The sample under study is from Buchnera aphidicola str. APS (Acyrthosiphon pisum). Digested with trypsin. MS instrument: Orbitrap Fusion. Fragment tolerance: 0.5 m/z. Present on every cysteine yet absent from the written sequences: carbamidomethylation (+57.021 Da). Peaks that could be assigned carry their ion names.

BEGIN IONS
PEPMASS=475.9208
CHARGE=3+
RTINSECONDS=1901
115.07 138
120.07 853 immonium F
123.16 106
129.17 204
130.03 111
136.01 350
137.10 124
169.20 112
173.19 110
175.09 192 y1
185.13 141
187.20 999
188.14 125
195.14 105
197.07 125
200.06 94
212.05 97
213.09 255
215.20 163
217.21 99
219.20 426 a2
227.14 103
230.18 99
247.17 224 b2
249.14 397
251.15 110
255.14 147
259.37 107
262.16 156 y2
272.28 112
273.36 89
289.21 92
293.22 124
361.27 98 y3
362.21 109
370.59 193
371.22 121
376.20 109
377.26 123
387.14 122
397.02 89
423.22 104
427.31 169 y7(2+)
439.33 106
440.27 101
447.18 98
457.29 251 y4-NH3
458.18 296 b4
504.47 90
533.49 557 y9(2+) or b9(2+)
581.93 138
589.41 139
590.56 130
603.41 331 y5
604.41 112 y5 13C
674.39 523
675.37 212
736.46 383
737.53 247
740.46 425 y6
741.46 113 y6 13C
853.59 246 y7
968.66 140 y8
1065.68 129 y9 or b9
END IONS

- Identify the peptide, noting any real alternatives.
  VFNPDIHELVSR
Certainty: 0.99

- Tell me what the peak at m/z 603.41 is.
  m/z 603.41, ion y5, the last 5 residues (ELVSR), charge 1+.

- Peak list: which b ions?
  b2 and b4.

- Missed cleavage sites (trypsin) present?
  Count: 0.